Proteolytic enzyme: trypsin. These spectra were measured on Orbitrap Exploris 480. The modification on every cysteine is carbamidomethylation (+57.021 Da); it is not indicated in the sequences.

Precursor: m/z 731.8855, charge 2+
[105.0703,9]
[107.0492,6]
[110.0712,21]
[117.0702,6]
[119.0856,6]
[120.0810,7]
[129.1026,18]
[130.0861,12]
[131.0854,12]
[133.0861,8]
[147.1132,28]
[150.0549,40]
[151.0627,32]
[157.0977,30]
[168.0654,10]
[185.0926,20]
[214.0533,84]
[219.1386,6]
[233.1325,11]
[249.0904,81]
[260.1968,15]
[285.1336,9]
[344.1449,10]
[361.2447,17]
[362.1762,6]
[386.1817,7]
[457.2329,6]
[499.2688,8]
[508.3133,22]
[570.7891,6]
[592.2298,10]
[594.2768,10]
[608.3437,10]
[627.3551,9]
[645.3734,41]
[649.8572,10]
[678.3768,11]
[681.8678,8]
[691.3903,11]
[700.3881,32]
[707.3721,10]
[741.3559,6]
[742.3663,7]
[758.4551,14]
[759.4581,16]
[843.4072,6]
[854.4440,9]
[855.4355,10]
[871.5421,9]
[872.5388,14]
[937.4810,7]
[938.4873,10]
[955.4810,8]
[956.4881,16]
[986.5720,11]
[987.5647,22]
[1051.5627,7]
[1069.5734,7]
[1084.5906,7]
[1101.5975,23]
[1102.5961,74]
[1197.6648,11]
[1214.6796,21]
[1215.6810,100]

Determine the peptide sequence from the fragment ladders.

Precursor (2+) at m/z 731.8855: neutral mass 1461.756 Da.

y ladder, read from the C-terminal end, beginning with water plus a proton (19.018):
y1 147.1132: +128.0954 = K
y2 260.1968: +113.0836 = L/I
y3 361.2447: +101.0479 = T
y4 508.3133: +147.0686 = F
y5 645.3734: +137.0601 = H
y6 758.4551: +113.0817 = L/I
y7 871.5421: +113.0870 = L/I
y8 986.5720: +115.0299 = D
y9 1101.5975: +115.0255 = D
y10 1214.6796: +113.0821 = L/I
Gap from the last y ion to MH+: 248.08 = a gap (could be M(+15.99) + T, in either order)

Start at 1.007 (a proton) and follow the b series from the N-terminus:
b2 249.0904: +248.0831 = a gap (could be M(+15.99) + T, in either order)
b3 362.1762: +113.0858 = L/I
b5 592.2298: +230.0536 = a gap consistent with D + D

Combined: <gap 248.0831>LDDLLHFTLK. These steps give only the mass of each gap. Any L could be I.

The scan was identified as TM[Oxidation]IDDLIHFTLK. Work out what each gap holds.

TM[Oxidation] accounts for the 248.0831 gap (calc. 248.083).
The whole peptide comes to 1461.754 Da, against 1461.756 measured.

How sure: 99%
Peak annotations: {"H immonium": 110.0712, "F immonium": 120.0810, "y1-H2O": 129.1026, "y1-NH3": 130.0861, "y1": 147.1132, "b2-CH4SO": 185.0926, "b2": 249.0904, "y2": 260.1968, "internal IDD": 344.1449, "y3": 361.2447, "b3": 362.1762, "internal HFT": 386.1817, "internal IDDL": 457.2329, "internal IHFT": 499.2688, "y4": 508.3133, "b5": 592.2298, "y5-H2O": 627.3551, "y5": 645.3734, "y6": 758.4551, "y7": 871.5421, "y8": 986.5720, "y9": 1101.5975, "y10-NH3": 1197.6648, "y10": 1214.6796}